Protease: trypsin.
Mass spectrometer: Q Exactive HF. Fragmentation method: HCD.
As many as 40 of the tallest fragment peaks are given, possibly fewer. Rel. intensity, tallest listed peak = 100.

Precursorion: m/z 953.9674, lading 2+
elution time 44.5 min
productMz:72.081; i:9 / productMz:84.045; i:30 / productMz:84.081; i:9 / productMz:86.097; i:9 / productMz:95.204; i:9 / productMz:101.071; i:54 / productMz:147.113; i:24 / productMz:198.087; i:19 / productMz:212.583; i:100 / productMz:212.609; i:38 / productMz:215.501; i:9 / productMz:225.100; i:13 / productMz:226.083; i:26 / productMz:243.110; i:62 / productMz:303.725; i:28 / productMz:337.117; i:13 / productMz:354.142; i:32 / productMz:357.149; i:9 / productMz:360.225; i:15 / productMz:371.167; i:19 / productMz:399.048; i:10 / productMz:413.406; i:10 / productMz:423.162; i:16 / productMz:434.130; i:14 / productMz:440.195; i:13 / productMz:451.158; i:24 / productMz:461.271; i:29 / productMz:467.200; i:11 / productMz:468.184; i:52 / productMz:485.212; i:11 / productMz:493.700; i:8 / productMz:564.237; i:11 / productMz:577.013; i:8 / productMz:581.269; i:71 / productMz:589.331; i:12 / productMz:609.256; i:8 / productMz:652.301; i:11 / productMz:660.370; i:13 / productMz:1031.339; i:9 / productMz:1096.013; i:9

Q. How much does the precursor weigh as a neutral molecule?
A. Neutral mass: 1905.920 Da; formula: (m/z − 1.00728) × 2.

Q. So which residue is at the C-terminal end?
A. Lysine, written K.

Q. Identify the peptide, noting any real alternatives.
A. QNQNLATAYQDAQTNVK [0.99]

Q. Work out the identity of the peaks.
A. 147.113 (y1); 360.225 (y3); 461.271 (y4); 589.331 (y5); 660.370 (y6); 243.110 (b2); 371.167 (b3); 485.212 (b4); 225.100 (b2-H2O); 226.083 (b2-NH3); 354.142 (b3-NH3); 467.200 (b4-H2O); 468.184 (b4-NH3); 581.269 (b5-NH3); 652.301 (b6-NH3); 101.071 (a1); 72.081 (imm V); 84.045 (imm Q-NH3); 84.081 (imm K-NH3); 86.097 (imm L/I)

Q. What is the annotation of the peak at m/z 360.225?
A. m/z 360.225 is due to y3, that is, the last 3 residues (NVK), charge 1+.

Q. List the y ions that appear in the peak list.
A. y1, y3, y4, y5 and y6.